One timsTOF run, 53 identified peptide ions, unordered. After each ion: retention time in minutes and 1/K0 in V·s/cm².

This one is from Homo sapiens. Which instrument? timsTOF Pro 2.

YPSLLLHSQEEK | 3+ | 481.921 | 52.3 min | 0.813
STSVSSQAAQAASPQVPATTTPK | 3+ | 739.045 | 50.9 min | 1.042
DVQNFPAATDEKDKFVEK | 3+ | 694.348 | 52.4 min | 0.948
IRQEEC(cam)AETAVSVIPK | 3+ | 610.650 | 54.6 min | 0.921
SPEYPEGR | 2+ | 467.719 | 33.9 min | 0.845
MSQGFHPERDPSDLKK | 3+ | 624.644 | 32.4 min | 0.907
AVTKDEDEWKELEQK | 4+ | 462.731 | 45.7 min | 0.799
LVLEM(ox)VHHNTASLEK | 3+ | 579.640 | 42.8 min | 0.916
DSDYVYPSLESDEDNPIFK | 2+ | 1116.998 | 84.2 min | 1.232
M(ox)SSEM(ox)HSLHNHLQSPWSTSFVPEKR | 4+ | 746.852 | 52.0 min | 1.029
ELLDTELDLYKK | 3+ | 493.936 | 68.6 min | 0.833
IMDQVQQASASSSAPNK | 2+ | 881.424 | 41.1 min | 1.113
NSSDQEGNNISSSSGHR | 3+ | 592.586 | 29.9 min | 0.868
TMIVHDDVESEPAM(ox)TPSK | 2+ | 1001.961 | 45.2 min | 1.173
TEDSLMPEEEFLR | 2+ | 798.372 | 77.3 min | 1.059
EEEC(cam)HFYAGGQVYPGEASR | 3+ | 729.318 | 53.0 min | 0.963
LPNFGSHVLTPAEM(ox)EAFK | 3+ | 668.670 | 70.4 min | 0.908
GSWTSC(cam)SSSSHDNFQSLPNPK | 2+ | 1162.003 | 53.4 min | 1.256
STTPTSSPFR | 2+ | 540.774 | 39.1 min | 0.894
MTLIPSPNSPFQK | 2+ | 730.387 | 72.8 min | 1.020
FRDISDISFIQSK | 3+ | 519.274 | 67.4 min | 0.784
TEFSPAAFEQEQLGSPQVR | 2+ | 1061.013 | 74.7 min | 1.204
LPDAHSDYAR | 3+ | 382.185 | 31.5 min | 0.755
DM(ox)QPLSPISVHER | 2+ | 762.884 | 50.1 min | 1.036
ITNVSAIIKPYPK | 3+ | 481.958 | 57.6 min | 0.884
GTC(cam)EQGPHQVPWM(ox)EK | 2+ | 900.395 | 40.0 min | 1.104
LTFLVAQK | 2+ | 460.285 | 59.9 min | 0.837
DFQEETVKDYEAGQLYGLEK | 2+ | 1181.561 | 72.9 min | 1.274
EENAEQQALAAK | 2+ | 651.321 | 35.8 min | 0.967
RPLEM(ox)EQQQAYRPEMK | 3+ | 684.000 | 35.6 min | 0.945
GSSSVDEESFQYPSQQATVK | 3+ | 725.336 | 56.4 min | 0.945
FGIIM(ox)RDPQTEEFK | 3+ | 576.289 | 57.9 min | 0.860
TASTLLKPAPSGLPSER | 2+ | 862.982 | 54.0 min | 1.129
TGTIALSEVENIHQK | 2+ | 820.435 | 56.2 min | 1.152
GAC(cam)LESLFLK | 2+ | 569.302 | 77.0 min | 0.911
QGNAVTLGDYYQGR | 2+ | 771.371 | 55.7 min | 1.056
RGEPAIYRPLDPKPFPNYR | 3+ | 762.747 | 57.3 min | 1.028
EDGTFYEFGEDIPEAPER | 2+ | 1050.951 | 79.0 min | 1.187
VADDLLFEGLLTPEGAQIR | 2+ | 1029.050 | 99.1 min | 1.172
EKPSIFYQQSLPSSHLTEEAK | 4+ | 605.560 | 59.7 min | 0.937
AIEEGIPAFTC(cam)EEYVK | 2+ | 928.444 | 74.7 min | 1.146
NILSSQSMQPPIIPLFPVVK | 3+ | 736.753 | 102.1 min | 0.977
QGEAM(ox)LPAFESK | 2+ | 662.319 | 54.5 min | 0.994
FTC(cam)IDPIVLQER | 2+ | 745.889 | 74.5 min | 1.035
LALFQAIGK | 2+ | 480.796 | 71.7 min | 0.830
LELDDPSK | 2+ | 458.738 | 42.1 min | 0.837
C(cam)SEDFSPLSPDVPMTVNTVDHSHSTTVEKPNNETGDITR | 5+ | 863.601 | 68.2 min | 1.062
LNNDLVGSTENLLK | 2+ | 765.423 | 74.0 min | 1.082
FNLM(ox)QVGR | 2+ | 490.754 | 51.6 min | 0.842
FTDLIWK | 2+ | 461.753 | 68.6 min | 0.813
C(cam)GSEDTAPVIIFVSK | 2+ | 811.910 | 75.9 min | 1.072
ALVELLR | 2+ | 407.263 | 64.1 min | 0.811
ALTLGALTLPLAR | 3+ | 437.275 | 92.1 min | 0.836